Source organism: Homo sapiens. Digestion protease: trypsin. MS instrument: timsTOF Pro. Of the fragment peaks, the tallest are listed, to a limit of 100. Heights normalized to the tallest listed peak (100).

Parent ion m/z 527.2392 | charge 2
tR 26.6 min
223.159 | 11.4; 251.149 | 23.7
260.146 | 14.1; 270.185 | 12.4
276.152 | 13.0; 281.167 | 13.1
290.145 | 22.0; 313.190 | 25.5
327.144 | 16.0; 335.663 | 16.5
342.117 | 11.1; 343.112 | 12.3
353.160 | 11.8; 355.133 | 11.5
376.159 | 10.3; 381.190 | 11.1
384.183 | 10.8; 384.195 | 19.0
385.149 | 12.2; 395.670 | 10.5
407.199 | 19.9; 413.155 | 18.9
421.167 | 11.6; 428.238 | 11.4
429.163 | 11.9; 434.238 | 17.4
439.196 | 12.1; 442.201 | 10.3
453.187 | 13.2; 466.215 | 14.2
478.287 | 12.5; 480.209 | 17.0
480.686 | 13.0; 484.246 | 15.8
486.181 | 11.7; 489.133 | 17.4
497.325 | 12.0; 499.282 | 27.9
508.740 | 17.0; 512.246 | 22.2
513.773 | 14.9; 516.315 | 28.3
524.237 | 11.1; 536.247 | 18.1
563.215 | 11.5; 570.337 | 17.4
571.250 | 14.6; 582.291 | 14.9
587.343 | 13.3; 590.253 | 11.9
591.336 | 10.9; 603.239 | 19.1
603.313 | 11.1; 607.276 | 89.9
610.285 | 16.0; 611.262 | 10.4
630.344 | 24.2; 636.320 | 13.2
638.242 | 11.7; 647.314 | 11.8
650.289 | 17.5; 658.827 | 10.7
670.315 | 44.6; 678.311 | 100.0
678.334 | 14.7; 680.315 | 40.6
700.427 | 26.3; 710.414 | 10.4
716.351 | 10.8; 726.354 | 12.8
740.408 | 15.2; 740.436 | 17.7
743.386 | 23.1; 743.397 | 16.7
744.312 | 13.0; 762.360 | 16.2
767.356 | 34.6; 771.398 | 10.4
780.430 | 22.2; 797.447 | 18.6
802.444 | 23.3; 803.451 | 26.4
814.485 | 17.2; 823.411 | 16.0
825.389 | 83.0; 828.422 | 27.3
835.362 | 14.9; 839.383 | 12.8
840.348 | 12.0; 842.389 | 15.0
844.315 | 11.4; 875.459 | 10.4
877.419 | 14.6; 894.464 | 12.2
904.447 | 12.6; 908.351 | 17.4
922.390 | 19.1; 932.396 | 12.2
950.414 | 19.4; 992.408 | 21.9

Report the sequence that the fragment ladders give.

Charge 2+ and m/z 527.2392 put the neutral mass of the precursor at 1052.464 Da.

Reading the y ions from the C-terminus, with water plus a proton (19.018) as the start:
y2 276.152: +257.134 = possibly A + W, or E + K, or R + T (order not shown)
y3 407.199: +131.047 = M
y4 536.247: +129.048 = E
y5 607.276: +71.029 = A
y6 678.311: +71.035 = A
y7 825.389: +147.078 = F
Gap from the last y ion to MH+: 228.08 = possibly M + P, or N + N (order not shown)

Partial sequence: [gap 228.08]FAAEM[gap 257.134].

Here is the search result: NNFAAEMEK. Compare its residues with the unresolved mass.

228.08 = NN (calculated 228.086)
257.134 = EK (calculated 257.138)
Its calculated mass is 1052.460 Da, and the precursor gives 1052.464.

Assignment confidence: 99%
Labelled peaks:
276.152	y2
376.159	b3
407.199	y3
536.247	y4
590.253	y5-NH3
607.276	y5
678.311	y6
825.389	y7
922.390	y8-NH3